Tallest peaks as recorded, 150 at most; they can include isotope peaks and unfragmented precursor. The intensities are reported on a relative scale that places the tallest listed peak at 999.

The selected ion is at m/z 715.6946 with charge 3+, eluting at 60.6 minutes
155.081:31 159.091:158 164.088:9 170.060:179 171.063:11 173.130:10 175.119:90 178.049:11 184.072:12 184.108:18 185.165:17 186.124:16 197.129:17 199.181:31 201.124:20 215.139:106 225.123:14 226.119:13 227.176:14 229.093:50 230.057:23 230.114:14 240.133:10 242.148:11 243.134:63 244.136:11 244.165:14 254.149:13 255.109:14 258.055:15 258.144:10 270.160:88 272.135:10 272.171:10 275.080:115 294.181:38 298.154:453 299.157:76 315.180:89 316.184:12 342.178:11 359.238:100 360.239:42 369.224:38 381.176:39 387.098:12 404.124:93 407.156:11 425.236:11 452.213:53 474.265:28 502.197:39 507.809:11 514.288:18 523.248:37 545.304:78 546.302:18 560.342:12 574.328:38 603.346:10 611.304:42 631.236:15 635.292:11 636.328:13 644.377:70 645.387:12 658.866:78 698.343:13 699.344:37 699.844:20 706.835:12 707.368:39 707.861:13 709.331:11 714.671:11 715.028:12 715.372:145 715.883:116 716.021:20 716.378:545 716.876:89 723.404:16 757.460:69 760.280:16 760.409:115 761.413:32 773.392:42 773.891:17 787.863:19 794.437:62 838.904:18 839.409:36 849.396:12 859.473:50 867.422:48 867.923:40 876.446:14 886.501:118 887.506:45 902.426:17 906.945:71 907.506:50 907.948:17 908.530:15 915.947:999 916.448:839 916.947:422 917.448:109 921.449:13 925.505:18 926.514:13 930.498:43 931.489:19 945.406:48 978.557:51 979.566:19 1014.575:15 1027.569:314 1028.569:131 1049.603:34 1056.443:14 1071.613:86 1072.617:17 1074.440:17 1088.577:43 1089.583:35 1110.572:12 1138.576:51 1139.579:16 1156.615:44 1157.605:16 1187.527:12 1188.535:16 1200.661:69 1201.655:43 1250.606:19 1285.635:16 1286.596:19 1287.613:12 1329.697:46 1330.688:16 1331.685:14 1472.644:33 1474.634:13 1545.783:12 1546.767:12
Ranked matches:
  WKPGMSEEEGKELVADAIR	confident, 99%
Modifications: none
Chemical formula: C93H149N25O31S
Source protein: Proteasome subunit beta (100121398, A0A7M7G7V8)
Protein's organism: Nasonia vitripennis
Observed mass: 2144.062 Da
Interpreted peaks: int PG 155.081; imm. W 159.091; y1 175.119; int GK 186.124; int EL-CO 215.139; int EL-H2O 225.123; int KE-H2O 240.133; int EL 243.134; int EL M+1 244.136; int KE 258.144; b2-NH3 298.154; b2-NH3 M+1 299.157; b2 315.180; b2 M+1 316.184; y3 359.238; y3 M+1 360.239; y4 474.265; int PGMSE 502.197; y9++ 507.809; y5 545.304; y5 M+1 546.302; int PGMSEE 631.236; y6 644.377; y7 757.460; y14++ 773.392; y14++ M+1 773.891; y15++ 838.904; y15++ M+1 839.409; y16++ 867.422; y16++ M+1 867.923; y8 886.501; y8 M+1 887.506; y17-H2O++ 906.945; y17++ 915.947; y17++ M+1 916.448; y17++ M+2 916.947; y17++ M+3 917.448; b8 945.406; y9 1014.575; b9-H2O 1056.443; y10 1071.613; y10 M+1 1072.617; b9 1074.440; y11 1200.661; y11 M+1 1201.655; y12 1329.697; y14 1545.783
Another precursor seems to contribute: C(cam)NEPAVWSQLAR, charge 2, m/z 715.85; its peaks: b2 275.080; b3 404.124; y5 574.328; y6 760.409; y7 859.473; y9 1027.569; y10 1156.615

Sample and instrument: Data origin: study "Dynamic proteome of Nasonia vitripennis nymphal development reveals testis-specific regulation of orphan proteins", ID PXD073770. The material is from Nasonia vitripennis. The sample was digested using trypsin. The mass spectrometer used for acquisition was Q Exactive HF.